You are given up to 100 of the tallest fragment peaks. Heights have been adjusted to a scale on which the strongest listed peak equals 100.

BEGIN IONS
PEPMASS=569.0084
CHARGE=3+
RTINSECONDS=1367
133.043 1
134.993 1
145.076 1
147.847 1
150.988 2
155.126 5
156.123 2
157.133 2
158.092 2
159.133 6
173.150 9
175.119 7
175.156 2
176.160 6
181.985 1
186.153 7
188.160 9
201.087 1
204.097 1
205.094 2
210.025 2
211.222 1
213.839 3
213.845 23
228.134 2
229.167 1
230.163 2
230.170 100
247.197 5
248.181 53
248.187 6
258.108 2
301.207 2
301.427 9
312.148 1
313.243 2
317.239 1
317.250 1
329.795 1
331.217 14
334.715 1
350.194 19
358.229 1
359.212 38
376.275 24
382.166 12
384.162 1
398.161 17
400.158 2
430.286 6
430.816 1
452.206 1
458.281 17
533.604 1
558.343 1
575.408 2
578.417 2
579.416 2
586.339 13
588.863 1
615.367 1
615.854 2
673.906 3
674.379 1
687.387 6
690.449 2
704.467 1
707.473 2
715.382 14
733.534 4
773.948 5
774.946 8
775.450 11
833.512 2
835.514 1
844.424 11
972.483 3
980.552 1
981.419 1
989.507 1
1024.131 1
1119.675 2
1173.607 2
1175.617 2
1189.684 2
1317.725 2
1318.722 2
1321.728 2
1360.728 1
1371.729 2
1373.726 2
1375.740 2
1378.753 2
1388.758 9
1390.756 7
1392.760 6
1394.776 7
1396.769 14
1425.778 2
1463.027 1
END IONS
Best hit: [TMT6plex]-EVQEEQK[TMT6plex]K[TMT6plex]
Match confidence: 99%
Mods: a TMT 6/10/11-plex tag on the N-terminus, a TMT 6/10/11-plex tag on K7 and a TMT 6/10/11-plex tag on K8; Molecular formula: C66[13C]12H132N15[15N]3O23; Error: +0.4 ppm; Share of listed intensity explained: 42%; Cleavages seen: 7 of 7; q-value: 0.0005; Protein's organism: Mus musculus; Observed mass: 1704.003 Da; Stretches of unproven order: none
Peak labels: intact tag at 230.170, a1 at 331.217, b1 at 359.212, y1 at 376.275, a2 at 430.286, b2 at 458.281, a3 at 558.343, b3 at 586.339, y6-H2O(2+) at 615.367, y6-NH3(2+) at 615.854, y7(2+) at 673.906, a4 at 687.387, b4 at 715.382, y2 at 733.534, b5 at 844.424, b6 at 972.483, y5 at 1119.675

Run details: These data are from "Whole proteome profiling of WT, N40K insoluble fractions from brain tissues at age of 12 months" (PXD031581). organism=Mus musculus. Recorded for this sample: run type: fraction series; material: hippocampus; time: 12 months of age; extract: RIPA-insoluble fraction (8 M urea, 2% SDS); tmt mix: wild type and N40K transgenic; fraction: 29. Digested with trypsin. MS/MS on Q Exactive HF, fragmentation by HCD.